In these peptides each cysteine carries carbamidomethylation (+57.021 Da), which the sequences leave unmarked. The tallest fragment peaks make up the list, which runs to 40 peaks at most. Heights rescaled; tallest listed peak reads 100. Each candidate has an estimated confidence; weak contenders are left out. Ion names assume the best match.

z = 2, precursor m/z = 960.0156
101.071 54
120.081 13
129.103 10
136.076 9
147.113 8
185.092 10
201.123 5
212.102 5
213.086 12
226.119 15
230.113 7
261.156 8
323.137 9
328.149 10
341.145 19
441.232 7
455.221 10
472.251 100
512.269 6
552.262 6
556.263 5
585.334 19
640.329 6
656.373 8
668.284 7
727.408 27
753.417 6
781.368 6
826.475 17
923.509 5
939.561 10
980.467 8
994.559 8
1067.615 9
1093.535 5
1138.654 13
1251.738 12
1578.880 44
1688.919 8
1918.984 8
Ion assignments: {"147.11": "y1 +K", "261.16": "y2 +N", "472.25": "y4 +PN", "585.33": "y5 +L", "656.37": "y6 +A", "727.41": "y7 +A", "826.48": "y8 +V", "939.56": "y9 +L", "1067.62": "y10 +Q", "1138.65": "y11 +A", "1251.74": "y12 +L", "1578.88": "y15 +PTE", "213.09": "b2 +DP", "341.15": "b3 +Q", "668.28": "b6 +PTE", "781.37": "b7 +L", "980.47": "b9 +AQ", "129.10": "y1-H2O", "455.22": "y4-NH3", "1688.92": "y16-H2O", "323.14": "b3-H2O", "185.09": "a2", "212.10": "internal PN", "226.12": "internal PQ", "328.15": "internal PTE", "441.23": "internal PTEL", "512.27": "internal PTELA", "640.33": "internal PTELAQ", "101.07": "Q immonium"}
Candidates:
  DPQPTELAQLVAALPNNK - near certain, 99%
PTMs: none
Monoisotopic mass: 1918.0160 Da
Share of listed intensity explained: 86%
Cleavages seen: 13 of 17
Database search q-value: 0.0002
Protein: Apolipoprotein Bb, tandem duplicate 1 isoform X1 (apobb.1, A0A8M2B7H0)
Position in protein: 549-566
Protein's organism: Danio rerio
Observed mass: 1918.017 Da
Stretches of unproven order: D1-P2, P4-E6, P15-N16

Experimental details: Sample organism: Danio rerio. Sample conditions: material: larval heads. Enzymatic digestion was performed using trypsin. The data come from Q Exactive. Peaks come from MaxQuant's processed lists, in which most multiply charged fragments are given as 1+.